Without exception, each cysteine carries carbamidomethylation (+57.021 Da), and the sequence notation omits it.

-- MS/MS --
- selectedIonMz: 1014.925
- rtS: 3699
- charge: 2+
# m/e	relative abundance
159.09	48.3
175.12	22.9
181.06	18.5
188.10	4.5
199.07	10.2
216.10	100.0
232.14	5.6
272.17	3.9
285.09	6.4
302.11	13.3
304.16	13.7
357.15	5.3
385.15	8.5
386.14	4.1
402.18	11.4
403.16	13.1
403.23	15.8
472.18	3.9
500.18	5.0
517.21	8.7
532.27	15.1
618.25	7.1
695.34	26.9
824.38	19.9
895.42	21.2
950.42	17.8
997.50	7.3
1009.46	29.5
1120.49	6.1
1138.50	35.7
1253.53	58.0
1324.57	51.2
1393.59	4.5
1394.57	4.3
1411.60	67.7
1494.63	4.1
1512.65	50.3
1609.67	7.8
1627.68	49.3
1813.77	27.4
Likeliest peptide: SQWDTSADENAEYEVER
Assignment confidence: 99%
Modifications: none
Elemental formula: C84H121N23O36
Theoretical neutral mass: 2027.8345 Da
Share of listed intensity explained: 91%
Bonds covered: 15 of 16
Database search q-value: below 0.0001
Protein: Chromo domain-containing protein (101740470, U3U9V0)
Protein positions: 165-181
Species: Bombyx mori
Observed mass: 2027.835 Da
Explained peaks:
| m/z | ion |
|---|---|
| 216.10 | b2+ |
| 1411.60 | y12+ |
| 1253.53 | y10+ |
| 1324.57 | y11+ |
| 1512.65 | y13+ |
| 1627.68 | y14+ |
| 159.09 | imm. W |
| 1138.50 | y9+ |
| 1009.46 | y8+ |
| 1813.77 | y15+ |
| 695.34 | y5+ |
| 175.12 | y1+ |
| 895.42 | y7+ |
| 824.38 | y6+ |
| 403.23 | y3+ |
| 532.27 | y4+ |
| 304.16 | y2+ |
| 302.11 | int. WD |
| 403.16 | int. WDT |
| 402.18 | b3+ |
| 199.07 | b2-NH3+ |
| 517.21 | b4+ |
| 385.15 | b3-NH3+ |
| 1609.67 | y14-H2O+ |
| 618.25 | b5+ |
| 1120.49 | y9-H2O+ |
| 500.18 | b4-NH3+ |
| 1393.59 | y12-H2O+ |
| 188.10 | a2+ |
| 1394.57 | y12-NH3+ |
| 1494.63 | y13-H2O+ |

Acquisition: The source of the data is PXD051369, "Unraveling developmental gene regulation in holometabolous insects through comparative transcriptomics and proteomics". Species sampled: Bombyx mori. Experimental condition: material: whole animal; time: pupa, day 3 post-pupation; stage: pupa. The digestion used trypsin. Spectra were acquired by HCD fragmentation; the instrument was Orbitrap Exploris 480.